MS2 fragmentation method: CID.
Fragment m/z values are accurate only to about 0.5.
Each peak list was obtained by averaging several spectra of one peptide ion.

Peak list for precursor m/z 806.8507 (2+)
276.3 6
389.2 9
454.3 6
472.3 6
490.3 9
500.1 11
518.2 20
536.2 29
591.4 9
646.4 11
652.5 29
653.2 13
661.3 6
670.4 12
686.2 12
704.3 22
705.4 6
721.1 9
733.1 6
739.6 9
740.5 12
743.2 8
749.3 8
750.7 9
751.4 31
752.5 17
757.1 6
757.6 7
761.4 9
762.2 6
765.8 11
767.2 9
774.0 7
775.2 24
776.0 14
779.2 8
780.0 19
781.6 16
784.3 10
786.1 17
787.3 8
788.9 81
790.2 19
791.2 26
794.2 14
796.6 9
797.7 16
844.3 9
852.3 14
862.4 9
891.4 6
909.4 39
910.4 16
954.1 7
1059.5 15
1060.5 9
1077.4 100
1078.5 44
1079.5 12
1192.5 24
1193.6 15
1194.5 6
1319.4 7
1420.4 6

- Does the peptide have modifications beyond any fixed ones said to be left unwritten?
  Reportable modification: yes; oxidation on M4 and carbamidomethylation on C10.

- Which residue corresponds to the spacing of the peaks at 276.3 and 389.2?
  Measured gap 112.9 versus residue mass 113.1: a match to leucine or isoleucine (L/I).

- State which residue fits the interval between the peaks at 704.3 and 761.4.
  It works out to 57.1, which fits glycine (G) (residue mass 57.0).

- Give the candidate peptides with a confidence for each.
  DGTM(ox)DPAGTC(cam)TTLTR
Certainty: very high

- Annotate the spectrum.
  y2 276.3; y3 389.2; y4 490.3; y5 591.4; y6 751.4; y7 852.3; y8 909.4; y10 1077.4; y11 1192.5; y12 2+ 670.4; y13 2+ 721.1; y14 2+ 749.3; b5 536.2; b7 704.3; b8 761.4; b9 862.4; y4-H2O 472.3; y8-H2O 891.4; y10-H2O 1059.5; y12-H2O 2+ 661.3; b5-H2O 518.2; b7-H2O 686.2; b8-H2O 743.2; b9-H2O 844.3; b13-H2O 1319.4; b14-H2O 1420.4; precursor-H2O 2+ 797.7; b7 iso1 705.4; y6 iso1 752.5; y8 iso1 910.4; y10-H2O iso1 1060.5; y10 iso1 1078.5; y11 iso1 1193.6

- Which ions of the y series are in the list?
  y2, y3, y4, y5, y6, y7, y8, y10, y11, y12, y13 and y14.

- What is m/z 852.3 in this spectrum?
  The peak at m/z 852.3 comes from y7, that is, the last 7 residues (TCTTLTR), charge 1+.

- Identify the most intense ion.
  That's y10 at m/z 1077.4, in other words the last 10 residues (PAGTCTTLTR), charge 1+.